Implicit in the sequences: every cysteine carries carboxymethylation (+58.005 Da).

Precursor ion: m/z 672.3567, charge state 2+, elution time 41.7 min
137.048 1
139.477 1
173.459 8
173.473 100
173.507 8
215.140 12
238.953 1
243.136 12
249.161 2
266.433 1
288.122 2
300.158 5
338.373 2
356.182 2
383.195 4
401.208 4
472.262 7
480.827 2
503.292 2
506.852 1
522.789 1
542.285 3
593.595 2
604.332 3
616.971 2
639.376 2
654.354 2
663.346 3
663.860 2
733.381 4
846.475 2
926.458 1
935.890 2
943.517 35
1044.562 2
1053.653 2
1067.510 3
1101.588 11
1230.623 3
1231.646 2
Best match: IEGTPLETVQEK [0.99]
Modified residues: none
Formula: C58H98N14O22
Monoisotopic mass: 1342.6980 Da
Error: +0.6 ppm
Bond coverage: 8 of 11
Protein: NADH dehydrogenase [ubiquinone] 1 beta subcomplex subunit 3 (NDUFB3, A0A8D0INK7)
Location: 40-51
Protein's organism: Sus scrofa
Measured neutral mass: 1342.699 Da
Fragment assignments:
137.048 1 none
139.477 1 none
173.459 8 none
173.473 100 none
173.507 8 none
215.140 12 a2
238.953 1 none
243.136 12 b2
249.161 2 none
266.433 1 none
288.122 2 int(EGT)
300.158 5 b3
338.373 2 none
356.182 2 none
383.195 4 b4-H2O
401.208 4 b4
472.262 7 y8++
480.827 2 none
503.292 2 y4
506.852 1 none
522.789 1 y9++
542.285 3 y10-H2O++
593.595 2 none
604.332 3 y5
616.971 2 none
639.376 2 none
654.354 2 none
663.346 3 parent-H2O++
663.860 2 parent-NH3++
733.381 4 y6
846.475 2 y7
926.458 1 none
935.890 2 none
943.517 35 y8
1044.562 2 y9
1053.653 2 none
1067.510 3 none
1101.588 11 y10
1230.623 3 y11
1231.646 2 none

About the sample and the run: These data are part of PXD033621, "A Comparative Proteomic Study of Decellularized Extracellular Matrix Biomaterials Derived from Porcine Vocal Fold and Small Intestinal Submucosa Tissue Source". The analysed material came from Sus scrofa. The sample: material: vocal fold; treatment: native (not decellularized). enzyme=trypsin. Spectrometer: Orbitrap Fusion.